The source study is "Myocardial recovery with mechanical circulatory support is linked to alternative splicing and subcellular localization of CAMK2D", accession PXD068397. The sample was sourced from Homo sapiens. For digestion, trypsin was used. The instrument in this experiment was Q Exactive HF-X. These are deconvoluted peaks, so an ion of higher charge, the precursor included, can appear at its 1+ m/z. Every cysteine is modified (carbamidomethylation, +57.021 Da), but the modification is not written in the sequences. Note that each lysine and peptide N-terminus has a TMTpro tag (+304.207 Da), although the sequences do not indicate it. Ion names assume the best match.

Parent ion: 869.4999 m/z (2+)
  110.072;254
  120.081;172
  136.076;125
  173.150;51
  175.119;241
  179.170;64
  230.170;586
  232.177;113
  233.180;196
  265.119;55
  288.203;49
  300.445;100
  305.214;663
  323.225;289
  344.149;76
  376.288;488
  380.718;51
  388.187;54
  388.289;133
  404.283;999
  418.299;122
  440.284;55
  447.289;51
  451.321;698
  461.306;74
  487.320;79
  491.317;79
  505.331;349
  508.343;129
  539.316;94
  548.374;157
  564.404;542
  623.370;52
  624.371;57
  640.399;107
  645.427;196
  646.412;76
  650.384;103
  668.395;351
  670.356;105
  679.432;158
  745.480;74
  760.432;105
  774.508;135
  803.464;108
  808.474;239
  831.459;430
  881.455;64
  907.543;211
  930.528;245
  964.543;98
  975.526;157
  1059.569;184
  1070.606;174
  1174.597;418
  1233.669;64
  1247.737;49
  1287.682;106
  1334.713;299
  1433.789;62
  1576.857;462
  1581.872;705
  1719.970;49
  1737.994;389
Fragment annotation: 451.32 y1; 564.40 y2; 679.43 y3; 808.47 y4; 907.54 y5; 1070.61 y6; 1233.67 y7; 1334.71 y8; 404.28 b1; 505.33 b2; 668.40 b3; 831.46 b4; 930.53 b5; 1059.57 b6; 1174.60 b7; 1287.68 b8; 487.32 b2-H2O; 650.38 b3-H2O; 376.29 a1; 640.40 a3; 803.46 a4; 1737.99 precursor; 265.12 int. TY; 136.08 imm Y; 305.21 cleaved tag
Best match: VTYYVEDLK 99%
Modifications: only the fixed ones
Theoretical neutral mass: 1736.9846 Da
Error: +0.4 ppm
Explained intensity: 57%
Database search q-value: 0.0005
Protein's organism: Homo sapiens
Precursor neutral mass: 1736.985 Da